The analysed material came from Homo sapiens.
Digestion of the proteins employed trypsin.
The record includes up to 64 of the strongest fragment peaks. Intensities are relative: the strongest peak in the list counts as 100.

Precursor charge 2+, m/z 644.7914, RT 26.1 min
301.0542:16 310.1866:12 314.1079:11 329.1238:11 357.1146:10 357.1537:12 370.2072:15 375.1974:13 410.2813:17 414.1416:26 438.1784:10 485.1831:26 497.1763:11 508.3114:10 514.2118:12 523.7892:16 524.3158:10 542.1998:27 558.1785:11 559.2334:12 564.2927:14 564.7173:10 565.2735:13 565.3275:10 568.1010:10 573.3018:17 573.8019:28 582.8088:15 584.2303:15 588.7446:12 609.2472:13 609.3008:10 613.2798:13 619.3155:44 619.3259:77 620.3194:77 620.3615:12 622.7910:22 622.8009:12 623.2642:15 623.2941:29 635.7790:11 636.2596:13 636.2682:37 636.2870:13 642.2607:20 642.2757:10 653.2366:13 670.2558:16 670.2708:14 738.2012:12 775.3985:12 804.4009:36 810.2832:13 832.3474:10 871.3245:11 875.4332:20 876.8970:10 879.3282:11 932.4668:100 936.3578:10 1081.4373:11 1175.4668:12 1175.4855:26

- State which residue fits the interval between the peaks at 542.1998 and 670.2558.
  Spacing 128.0560 -> glutamine (Q), residue mass 128.0586.

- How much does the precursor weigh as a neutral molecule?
  (m/z − 1.00728) × 2 = 1287.568 Da.

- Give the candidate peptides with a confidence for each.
  IY[Phospho]GAGQPFAER
Match confidence: firm

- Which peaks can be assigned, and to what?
  375.1974 (y3) | 619.3155 (y5) | 804.4009 (y7) | 875.4332 (y8) | 932.4668 (y9) | 1175.4855 (y10) | 357.1146 (b2) | 414.1416 (b3) | 485.1831 (b4) | 542.1998 (b5) | 670.2558 (b6) | 653.2366 (b6-NH3) | 329.1238 (a2) | 642.2607 (a6) | 635.7790 (parent-H2O++) | 636.2682 (parent-NH3++)

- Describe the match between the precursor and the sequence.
  m/z calculated: 644.7897. Resulting error: +2.6 ppm.

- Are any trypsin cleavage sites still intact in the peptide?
  None present.

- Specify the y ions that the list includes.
  y3, y5, y7, y8, y9 and y10.

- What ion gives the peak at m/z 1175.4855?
  You are looking at y10 at m/z 1175.4855, which corresponds to the last 10 residues (YGAGQPFAER), charge 1+.